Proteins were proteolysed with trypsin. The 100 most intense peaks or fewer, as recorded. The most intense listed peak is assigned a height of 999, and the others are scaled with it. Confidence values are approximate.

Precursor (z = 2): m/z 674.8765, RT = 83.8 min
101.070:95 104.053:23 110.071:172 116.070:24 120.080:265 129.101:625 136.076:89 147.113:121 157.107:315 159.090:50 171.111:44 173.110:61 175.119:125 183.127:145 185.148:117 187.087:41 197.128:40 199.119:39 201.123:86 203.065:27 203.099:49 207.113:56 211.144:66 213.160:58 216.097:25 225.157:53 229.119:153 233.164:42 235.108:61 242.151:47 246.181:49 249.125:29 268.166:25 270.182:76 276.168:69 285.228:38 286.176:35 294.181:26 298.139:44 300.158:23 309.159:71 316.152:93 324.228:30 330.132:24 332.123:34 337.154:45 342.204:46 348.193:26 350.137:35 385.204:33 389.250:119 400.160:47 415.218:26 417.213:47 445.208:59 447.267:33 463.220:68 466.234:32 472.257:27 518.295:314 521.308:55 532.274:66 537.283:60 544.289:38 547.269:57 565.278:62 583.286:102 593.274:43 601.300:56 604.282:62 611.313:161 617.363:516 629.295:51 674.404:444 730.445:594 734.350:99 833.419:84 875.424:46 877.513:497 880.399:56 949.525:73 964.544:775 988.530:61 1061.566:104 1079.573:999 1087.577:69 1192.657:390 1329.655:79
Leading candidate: GVLDSFLVEITR (99%)
PTMs: none
Calculated monoisotopic mass: 1347.7398 Da
Precursor error: -1.0 ppm
Bond coverage: 10 of 11
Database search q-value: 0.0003
Order not shown by the fragments: G1-V2
Ions assigned:
m/z 175.12: y1+
m/z 276.17: y2+
m/z 389.25: y3+
m/z 518.30: y4+
m/z 617.36: y5+
m/z 730.45: y6+
m/z 877.51: y7+
m/z 964.54: y8+
m/z 1079.57: y9+
m/z 1192.66: y10+
m/z 270.18: b3+
m/z 385.20: b4+
m/z 157.11: y1-H2O+
m/z 1061.57: y9-H2O+
m/z 601.30: b6-H2O+
m/z 129.10: a2+
m/z 201.12: internal-LD-CO
m/z 203.07: internal-DS
m/z 207.11: internal-SF-CO
m/z 213.16: internal-VL
m/z 229.12: internal-LD
m/z 235.11: internal-SF
m/z 298.14: internal-LDS-H2O
m/z 316.15: internal-LDS
m/z 332.12: internal-DSF-H2O
m/z 342.20: internal-LVE
m/z 348.19: internal-SFL
m/z 350.14: internal-DSF
m/z 415.22: internal-VLDS
m/z 463.22: internal-LDSF
m/z 120.08: F immonium